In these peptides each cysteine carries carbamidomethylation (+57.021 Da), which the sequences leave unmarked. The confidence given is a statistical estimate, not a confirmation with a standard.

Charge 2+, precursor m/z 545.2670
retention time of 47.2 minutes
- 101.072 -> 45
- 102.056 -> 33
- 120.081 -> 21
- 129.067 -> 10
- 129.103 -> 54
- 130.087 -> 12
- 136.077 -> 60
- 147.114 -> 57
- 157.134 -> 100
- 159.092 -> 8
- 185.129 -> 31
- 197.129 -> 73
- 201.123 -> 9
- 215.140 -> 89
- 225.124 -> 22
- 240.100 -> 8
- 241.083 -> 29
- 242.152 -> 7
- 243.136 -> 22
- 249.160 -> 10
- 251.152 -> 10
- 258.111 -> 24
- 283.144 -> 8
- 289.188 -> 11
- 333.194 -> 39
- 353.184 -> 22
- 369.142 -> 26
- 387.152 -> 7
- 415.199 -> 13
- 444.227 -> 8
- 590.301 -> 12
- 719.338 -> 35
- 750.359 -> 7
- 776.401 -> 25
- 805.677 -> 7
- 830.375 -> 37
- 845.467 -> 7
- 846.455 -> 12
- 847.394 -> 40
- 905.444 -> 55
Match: ELQEQEWK [99%]
Calculated monoisotopic mass: 1088.5138 Da | Intensity explained: 56%
Fragment assignments:
* 147.114 = y1
* 333.194 = y2
* 590.301 = y4
* 719.338 = y5
* 847.394 = y6
* 243.136 = b2
* 129.103 = y1-H2O
* 130.087 = y1-NH3
* 444.227 = y3-H2O
* 830.375 = y6-NH3
* 415.199 = y6-H2O++
* 225.124 = b2-H2O
* 353.184 = b3-H2O
* 102.056 = a1
* 215.140 = a2
* 240.100 = QE-H2O internal
* 242.152 = LQ internal
* 258.111 = QE internal
* 369.142 = EQE-H2O internal
* 387.152 = EQE internal
* 101.072 = Q immonium
* 159.092 = W immonium

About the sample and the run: The sample was prepared from Homo sapiens. Experimental condition: material: cell line. Enzyme used for proteolysis: trypsin. Tandem mass spectra were obtained by HCD.